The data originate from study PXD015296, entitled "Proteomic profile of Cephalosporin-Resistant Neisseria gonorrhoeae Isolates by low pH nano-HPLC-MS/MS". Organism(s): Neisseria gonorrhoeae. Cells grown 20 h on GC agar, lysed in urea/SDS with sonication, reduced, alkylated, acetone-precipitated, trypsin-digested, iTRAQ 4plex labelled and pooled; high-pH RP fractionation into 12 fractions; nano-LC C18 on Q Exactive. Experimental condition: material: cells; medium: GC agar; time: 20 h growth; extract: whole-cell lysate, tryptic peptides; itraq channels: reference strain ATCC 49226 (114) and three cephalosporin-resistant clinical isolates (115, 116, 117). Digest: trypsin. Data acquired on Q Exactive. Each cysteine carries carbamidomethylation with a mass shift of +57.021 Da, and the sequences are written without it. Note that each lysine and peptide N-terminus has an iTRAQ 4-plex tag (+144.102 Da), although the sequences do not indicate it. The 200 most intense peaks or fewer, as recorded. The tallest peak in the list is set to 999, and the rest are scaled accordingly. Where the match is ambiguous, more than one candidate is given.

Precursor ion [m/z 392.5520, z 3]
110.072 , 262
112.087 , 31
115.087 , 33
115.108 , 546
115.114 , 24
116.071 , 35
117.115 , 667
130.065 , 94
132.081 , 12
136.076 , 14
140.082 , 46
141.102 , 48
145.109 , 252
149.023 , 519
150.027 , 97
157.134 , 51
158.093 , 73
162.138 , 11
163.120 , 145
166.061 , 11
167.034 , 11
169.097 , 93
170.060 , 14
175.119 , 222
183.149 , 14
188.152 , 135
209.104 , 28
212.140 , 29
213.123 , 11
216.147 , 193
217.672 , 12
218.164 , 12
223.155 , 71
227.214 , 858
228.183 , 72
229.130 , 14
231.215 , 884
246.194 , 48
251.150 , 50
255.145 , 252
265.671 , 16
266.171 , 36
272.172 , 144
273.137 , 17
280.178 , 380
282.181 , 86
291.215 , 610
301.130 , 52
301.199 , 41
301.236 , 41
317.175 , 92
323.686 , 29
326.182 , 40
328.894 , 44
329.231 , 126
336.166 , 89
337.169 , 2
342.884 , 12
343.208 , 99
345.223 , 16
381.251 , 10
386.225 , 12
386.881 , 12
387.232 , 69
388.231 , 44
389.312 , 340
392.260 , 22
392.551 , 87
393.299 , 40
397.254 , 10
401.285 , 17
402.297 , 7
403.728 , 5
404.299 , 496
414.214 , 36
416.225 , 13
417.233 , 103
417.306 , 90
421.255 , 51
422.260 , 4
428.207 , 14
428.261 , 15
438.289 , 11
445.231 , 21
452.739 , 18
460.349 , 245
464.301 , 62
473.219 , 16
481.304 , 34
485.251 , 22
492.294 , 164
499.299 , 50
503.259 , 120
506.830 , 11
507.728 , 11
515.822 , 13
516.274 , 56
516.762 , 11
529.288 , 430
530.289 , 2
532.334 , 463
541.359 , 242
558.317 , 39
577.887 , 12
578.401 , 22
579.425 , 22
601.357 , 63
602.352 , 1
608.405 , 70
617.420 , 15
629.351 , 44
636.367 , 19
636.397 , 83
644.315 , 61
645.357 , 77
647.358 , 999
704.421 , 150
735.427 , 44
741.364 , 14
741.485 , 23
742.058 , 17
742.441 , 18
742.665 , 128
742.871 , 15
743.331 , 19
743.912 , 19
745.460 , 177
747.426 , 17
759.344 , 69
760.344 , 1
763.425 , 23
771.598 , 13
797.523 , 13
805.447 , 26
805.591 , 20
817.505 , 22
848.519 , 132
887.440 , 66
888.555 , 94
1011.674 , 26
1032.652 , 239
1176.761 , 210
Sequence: KDDWAPR (confidence 99%)
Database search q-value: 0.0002 | Protein: Cytochrome (E8M63_06520, A0A1D3FBG3) | Protein positions: 225-231 | Neutral mass: 1174.634 Da | Order taken from the database: none
What each peak is: Imm-R-NH3 (112.087) | reporter (115.108) | reporter (115.114) | reporter (117.115) | cleaved tag (145.109) | y1-NH3 (158.093) | y1 (175.119) | y2-NH3 (255.145) | y2 (272.172) | y3-NH3 (326.182) | y3 (343.208) | a1 (389.312) | prec+++ (392.551) | b1 (417.306) | b5++ (452.739) | y4 (529.288) | y4 isotope (530.289) | b2 (532.334) | b3-H2O (629.351) | y5 (644.315) | b3 (647.358) | y6 (759.344) | y6 isotope (760.344)